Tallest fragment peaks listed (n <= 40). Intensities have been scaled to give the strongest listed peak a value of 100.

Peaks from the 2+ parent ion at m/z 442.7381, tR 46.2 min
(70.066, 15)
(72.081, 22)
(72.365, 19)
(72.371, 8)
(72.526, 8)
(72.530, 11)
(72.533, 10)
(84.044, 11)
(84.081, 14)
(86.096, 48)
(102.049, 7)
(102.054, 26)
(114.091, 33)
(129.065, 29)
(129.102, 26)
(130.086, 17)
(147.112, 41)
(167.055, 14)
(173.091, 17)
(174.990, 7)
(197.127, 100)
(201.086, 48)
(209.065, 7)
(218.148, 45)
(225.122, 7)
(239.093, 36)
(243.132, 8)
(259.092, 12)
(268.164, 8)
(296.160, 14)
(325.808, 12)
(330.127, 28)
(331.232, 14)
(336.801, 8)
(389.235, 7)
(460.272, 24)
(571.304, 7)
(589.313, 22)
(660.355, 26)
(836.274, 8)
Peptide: [Gln->pyro-Glu]-QIAEEIAK - firm, 99%
PTMs: cyclisation to pyroglutamate on the N-terminus
Chemical formula: C39H65N9O14
Calculated monoisotopic mass: 883.4651 Da
Error: -3.9 ppm
Backbone bonds with an ion: 6 of 7
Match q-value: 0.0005
Protein match: Light-independent protochlorophyllide reductase subunit B-like C-terminal domain-containing protein (NITMOv2_0362, A0A0K2G763)
Residues: 108-115
Taxon: Nitrospira moscoviensis
Neutral mass: 883.462 Da
Fragment annotation: y1 147.11 | y2 218.15 | y3 331.23 | y4 460.27 | y5 589.31 | y6 660.36 | b2 225.12 | b3 296.16 | y1-H2O 129.10 | y1-NH3 130.09 | y5-H2O 571.30 | a1 84.04 | a2 197.13 | a3 268.16 | internal AE-CO 173.09 | internal AE 201.09 | internal EI 243.13 | internal EE 259.09 | internal AEE 330.13 | immonium K-NH3 84.08 | immonium L/I 86.10 | immonium E 102.05

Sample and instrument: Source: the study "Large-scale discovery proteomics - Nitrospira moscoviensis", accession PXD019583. The sample under study is from Nitrospira moscoviensis. The sample: run type: fraction series; strain: M-1; genome: NZ_CP011801.1; material: cells; medium: NOB mineral salts medium with nitrite; setting: membrane bioreactor, steady state; extract: soluble protein fraction, high pH reversed-phase fractionated; fraction: high pH fraction 1. The proteins had been digested by trypsin. Spectra from Q Exactive.